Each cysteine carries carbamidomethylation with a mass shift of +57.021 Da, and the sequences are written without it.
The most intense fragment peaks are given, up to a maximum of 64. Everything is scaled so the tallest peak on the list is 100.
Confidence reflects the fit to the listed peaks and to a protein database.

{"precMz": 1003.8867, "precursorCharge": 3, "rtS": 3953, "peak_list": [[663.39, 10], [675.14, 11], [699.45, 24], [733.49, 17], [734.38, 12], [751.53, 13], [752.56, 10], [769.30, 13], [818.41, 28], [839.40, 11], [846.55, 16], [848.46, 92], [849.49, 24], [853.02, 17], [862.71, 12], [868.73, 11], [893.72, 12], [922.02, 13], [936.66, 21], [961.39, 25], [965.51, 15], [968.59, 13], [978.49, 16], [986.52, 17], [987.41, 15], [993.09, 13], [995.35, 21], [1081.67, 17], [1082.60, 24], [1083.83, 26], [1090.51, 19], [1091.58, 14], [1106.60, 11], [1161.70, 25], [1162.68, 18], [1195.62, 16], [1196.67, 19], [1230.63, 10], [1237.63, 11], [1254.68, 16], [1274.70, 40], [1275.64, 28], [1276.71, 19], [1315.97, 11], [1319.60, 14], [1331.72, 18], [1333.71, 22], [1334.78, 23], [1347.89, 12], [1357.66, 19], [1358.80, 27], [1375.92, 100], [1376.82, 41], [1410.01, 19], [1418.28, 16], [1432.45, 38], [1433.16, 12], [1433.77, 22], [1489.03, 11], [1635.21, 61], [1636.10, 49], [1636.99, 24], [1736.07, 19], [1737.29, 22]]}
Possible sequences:
- DRMTTQDIEAITPQTLINIRPVTAAIK, high, 99%
PTMs: none; Molecular formula: C130H225N37O42S; Error: +1.8 ppm; Bond coverage: 11 of 26; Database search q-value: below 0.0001; Protein's organism: Cutibacterium granulosum
Fragment matches: 699.45 is y7; 733.49 is b6; 818.41 is y15^2; 848.46 is b7; 849.49 is b7 M+1; 868.73 is y16^2; 968.59 is y9; 1081.67 is y20^2; 1082.60 is y10; 1090.51 is b9; 1091.58 is b9 M+1; 1161.70 is b10; 1162.68 is b10 M+1; 1195.62 is y11 or b21-H2O^2; 1274.70 is b11; 1275.64 is b11 M+1; 1357.66 is b12-H2O; 1358.80 is b12-NH3; 1375.92 is b25^2 or b12; 1410.01 is y13; 1432.45 is b26^2; 1635.21 is y15; 1636.10 is y15 M+1; 1736.07 is y16

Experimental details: Source species: Cutibacterium granulosum DSM 20700. The proteins had been digested by trypsin. Instrument: Orbitrap Fusion Lumos; fragmentation: CID. Fragment m/z values are accurate only to about 0.5.